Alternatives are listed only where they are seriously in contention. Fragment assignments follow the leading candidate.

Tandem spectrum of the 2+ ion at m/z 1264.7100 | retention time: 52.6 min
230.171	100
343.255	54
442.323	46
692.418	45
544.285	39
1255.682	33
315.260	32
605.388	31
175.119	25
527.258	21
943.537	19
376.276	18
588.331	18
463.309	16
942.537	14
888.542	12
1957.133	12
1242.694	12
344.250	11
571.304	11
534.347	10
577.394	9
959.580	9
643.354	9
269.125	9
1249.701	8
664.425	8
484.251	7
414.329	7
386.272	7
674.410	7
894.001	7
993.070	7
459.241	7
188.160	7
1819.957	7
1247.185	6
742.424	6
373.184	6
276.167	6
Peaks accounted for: 175.12 y1 | 276.17 y2 | 544.29 y5 | 643.35 y6 | 742.42 y7 | 942.54 y9 | 343.26 b1 | 442.32 b2 | 605.39 b3 | 692.42 b4 | 888.54 b6 | 959.58 b7 | 894.00 b15 2+ | 943.54 b16 2+ | 993.07 b17 2+ | 373.18 y3-NH3 | 527.26 y5-NH3 | 571.30 y11-NH3 2+ | 1819.96 y18-NH3 | 674.41 b4-H2O | 315.26 a1 | 414.33 a2 | 577.39 a3 | 664.43 a4 | 269.13 internal-PGN | 230.17 cleaved tag
Sequence: [+229.1629]-IVYSPVAGTRPSESIVVPGNTR
ID confidence: firm
Modifications: a TMT 6/10/11-plex tag on the N-terminus
Formula: C109[13C]4H187N30[15N]O34
Monoisotopic mass: 2527.3961 Da
Intensity explained: 76%
Cleavages seen: 12 of 21
Species: Mus musculus
Precursor neutral mass: 2527.405 Da
Order not shown by the fragments: P5-V6, G8-E13, S14-I15, P18-N20

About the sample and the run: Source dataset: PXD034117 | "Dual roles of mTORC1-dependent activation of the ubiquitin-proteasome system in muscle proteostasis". The biological source of the sample is Mus musculus. Sample details: material: skeletal muscle. Cleavage enzyme: trypsin. Analysis was carried out on Q Exactive HF.